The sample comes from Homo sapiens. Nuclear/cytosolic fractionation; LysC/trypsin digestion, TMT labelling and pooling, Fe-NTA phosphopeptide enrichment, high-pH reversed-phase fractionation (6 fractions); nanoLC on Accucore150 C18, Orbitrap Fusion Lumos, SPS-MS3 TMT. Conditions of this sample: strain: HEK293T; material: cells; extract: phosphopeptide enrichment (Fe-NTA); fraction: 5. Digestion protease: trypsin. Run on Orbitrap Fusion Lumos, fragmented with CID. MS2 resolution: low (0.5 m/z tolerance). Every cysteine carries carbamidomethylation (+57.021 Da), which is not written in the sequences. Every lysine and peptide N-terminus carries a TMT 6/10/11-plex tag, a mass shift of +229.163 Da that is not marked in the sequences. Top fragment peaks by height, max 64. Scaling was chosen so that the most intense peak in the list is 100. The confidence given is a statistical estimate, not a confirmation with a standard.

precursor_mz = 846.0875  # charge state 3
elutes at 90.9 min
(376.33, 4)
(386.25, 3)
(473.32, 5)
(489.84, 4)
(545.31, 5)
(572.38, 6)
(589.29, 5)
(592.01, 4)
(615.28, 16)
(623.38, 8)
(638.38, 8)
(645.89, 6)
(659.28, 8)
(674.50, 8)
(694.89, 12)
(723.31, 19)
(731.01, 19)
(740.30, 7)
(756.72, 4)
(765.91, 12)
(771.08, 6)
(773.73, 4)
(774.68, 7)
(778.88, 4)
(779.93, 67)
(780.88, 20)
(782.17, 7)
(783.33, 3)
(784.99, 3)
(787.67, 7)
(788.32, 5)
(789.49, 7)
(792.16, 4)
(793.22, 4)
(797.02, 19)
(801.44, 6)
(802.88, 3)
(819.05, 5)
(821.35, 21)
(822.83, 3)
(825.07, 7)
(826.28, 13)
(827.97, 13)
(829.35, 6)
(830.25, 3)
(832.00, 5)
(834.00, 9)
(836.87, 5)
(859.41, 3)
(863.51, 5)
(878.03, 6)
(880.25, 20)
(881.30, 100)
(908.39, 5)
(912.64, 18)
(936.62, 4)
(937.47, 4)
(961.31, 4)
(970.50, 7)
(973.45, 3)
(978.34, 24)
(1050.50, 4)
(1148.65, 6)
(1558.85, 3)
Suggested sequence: RPAS[Phospho]PSALGELGLPVS[Phospho]PGSAQR
Match confidence: high
Modified residues: phosphorylation on S4 and phosphorylation on S16
Mass error: -1.7 ppm
Explained intensity: 58%
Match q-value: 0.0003
From protein: Undifferentiated embryonic cell transcription factor 1 (UTF1, Q5T230)
Residues: 39-60
Organism: Homo sapiens
Neutral mass: 2535.241 Da
Stretches of unproven order: P2-S4, P5-L8, G9-E10, P17-R22
What each peak is:
- y8+, 881.30
- b13++, 779.93
- y9+, 978.34
- y9-H3PO4+, 880.25
- b13-H3PO4++, 731.01
- b12++, 723.31
- b16-H3PO4++, 912.64
- y6+, 615.28
- b11++, 694.89
- b4-H3PO4+, 623.38
- b12-H3PO4++, 674.50
- b10++, 638.38
- y7+, 782.17
- b15++, 878.03
- b11-H3PO4++, 645.89
- y11+, 1148.65
- y18++, 908.39
- b8++, 545.31
- b10-H3PO4++, 589.29
- y11-H3PO4+, 1050.50
- y9++, 489.84
- b13+, 1558.85
- b1+, 386.25
- y18-H3PO4++, 859.41